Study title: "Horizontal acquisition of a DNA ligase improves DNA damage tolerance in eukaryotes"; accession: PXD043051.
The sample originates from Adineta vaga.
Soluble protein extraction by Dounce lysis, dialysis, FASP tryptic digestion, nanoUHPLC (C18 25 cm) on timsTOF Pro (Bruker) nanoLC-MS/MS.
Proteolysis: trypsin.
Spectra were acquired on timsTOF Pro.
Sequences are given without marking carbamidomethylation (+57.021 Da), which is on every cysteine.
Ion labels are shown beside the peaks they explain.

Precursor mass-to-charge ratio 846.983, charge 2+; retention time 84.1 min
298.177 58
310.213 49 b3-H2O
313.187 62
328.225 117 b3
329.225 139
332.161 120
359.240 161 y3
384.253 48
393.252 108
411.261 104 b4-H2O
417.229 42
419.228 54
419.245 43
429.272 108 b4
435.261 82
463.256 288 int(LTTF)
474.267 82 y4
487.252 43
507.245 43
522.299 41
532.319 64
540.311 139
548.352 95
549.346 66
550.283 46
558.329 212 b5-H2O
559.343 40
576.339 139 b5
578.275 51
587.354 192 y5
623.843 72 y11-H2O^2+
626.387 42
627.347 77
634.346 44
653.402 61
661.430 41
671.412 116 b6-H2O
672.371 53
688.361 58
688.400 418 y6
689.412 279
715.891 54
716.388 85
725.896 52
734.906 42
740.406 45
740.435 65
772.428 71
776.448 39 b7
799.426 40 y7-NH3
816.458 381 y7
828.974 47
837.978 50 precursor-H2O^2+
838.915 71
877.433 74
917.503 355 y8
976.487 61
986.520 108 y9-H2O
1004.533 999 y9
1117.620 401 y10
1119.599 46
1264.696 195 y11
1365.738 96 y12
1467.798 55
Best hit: LLTTFLSTQTLDALR (confidence 99%)
Modifications: none; Formula: C76H129N19O24; Explained intensity: 63%; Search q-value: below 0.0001